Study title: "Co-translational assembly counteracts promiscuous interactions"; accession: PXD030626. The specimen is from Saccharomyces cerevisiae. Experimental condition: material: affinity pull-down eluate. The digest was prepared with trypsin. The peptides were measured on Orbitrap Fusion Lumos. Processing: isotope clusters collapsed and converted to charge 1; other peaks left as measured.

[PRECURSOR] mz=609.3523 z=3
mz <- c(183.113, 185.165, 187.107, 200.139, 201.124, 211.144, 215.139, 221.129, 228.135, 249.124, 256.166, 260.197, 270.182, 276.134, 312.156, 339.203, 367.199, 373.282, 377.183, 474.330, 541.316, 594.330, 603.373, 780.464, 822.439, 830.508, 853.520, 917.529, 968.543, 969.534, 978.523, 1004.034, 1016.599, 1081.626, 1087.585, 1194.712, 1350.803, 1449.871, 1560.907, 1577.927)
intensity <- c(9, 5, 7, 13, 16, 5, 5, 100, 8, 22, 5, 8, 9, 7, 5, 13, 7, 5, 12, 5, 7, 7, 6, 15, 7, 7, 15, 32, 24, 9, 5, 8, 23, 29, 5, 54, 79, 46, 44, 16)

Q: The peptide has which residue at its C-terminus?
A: Lysine [K].

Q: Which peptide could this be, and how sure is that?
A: TFQVGVLLDHLETLLK
ID confidence: secure, 99%

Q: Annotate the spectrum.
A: y2 (260.20), y3 (373.28), y4 (474.33), y5 (603.37), y7 (853.52), y8 (968.54), y9 (1081.63), y9++ (541.32), y10 (1194.71), y12 (1350.80), y13 (1449.87), y14 (1577.93), b2 (249.12), b3 (377.18), y14-NH3 (1560.91), y14-H2O++ (780.46), a2 (221.13), internal QV-CO (200.14), internal TL (215.14), internal QV (228.14), internal VGV (256.17), internal GVL (270.18), internal FQ (276.13)

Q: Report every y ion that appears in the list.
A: y2, y3, y4, y5, y7, y8, y9, y10, y12, y13 and y14.